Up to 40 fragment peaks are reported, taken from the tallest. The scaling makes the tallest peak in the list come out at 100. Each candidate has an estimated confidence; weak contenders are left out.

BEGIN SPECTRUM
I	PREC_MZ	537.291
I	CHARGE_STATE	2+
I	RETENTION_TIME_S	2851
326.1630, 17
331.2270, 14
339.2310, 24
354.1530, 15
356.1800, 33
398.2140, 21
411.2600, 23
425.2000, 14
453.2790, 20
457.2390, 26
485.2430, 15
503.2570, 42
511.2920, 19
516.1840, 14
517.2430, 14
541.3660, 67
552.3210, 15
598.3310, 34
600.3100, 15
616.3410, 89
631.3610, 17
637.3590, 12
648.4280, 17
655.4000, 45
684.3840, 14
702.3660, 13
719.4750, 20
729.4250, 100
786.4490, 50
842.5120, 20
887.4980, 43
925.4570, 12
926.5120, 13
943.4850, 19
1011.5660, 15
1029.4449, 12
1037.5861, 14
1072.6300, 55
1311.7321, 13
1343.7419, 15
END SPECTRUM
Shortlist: {"WTMNPLKAL": 0.99}
Modified residues: none | Chemical formula: C50H80N12O12S | Calculated mass: 1072.5739 Da | Matched intensity: 28% | Backbone bonds with an ion: 5 of 8 | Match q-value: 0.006 | Organism: Homo sapiens | Residues the ladder does not order: P5-L6, K7-L9
Ion assignments: y3 at 331.2270; internal PLK at 339.2310; internal NPLK at 453.2790; b4-NH3 at 516.1840; y5 at 541.3660; y6 at 655.4000; y7 at 786.4490; y8 at 887.4980; b8-NH3 at 925.4570

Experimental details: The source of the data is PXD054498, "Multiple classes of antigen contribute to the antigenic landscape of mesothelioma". The origin of the sample is Homo sapiens. Experimental condition: material: pleural effusion cells; clinical group: epithelioid malignant pleural mesothelioma; extract: HLA class I peptides (W6/32 immunoprecipitation). Undigested sample; no protease applied. These spectra were measured on Bruker Daltonics timsTOF series.